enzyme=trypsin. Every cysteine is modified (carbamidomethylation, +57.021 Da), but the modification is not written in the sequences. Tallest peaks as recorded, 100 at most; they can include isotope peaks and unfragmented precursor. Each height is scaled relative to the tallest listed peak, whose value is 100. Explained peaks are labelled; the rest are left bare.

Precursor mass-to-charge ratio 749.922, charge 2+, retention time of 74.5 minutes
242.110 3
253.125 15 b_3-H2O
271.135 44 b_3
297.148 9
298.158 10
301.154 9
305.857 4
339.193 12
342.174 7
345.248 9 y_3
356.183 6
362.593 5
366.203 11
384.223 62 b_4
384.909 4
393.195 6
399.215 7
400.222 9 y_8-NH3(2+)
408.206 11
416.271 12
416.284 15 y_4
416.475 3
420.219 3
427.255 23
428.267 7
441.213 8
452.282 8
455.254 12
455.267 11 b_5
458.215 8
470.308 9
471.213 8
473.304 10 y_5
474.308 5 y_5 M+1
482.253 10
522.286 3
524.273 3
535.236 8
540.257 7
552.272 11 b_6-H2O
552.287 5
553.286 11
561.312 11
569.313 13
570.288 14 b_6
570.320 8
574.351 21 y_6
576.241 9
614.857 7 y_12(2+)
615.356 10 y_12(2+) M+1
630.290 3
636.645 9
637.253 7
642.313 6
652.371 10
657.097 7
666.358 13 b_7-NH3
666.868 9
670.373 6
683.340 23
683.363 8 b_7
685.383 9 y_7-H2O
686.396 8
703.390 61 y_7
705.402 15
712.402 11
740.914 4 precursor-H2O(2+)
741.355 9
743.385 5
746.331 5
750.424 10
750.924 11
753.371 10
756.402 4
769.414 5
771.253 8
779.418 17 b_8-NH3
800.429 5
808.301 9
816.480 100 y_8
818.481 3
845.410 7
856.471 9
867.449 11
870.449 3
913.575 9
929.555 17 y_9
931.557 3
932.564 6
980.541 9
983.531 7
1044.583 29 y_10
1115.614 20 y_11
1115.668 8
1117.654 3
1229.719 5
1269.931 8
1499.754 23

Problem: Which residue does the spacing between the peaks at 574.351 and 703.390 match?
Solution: For a gap of 129.039, the match is glutamate (E), with residue mass 129.043.

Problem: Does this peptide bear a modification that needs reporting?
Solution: Modifications to report: none.

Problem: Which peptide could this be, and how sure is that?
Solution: NGVLADLLETGAVVK (99%)

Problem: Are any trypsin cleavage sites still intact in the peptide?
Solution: No missed cleavages.

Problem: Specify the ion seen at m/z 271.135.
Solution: It is b_3 at m/z 271.135: the first 3 residues (NGV), charge 1+.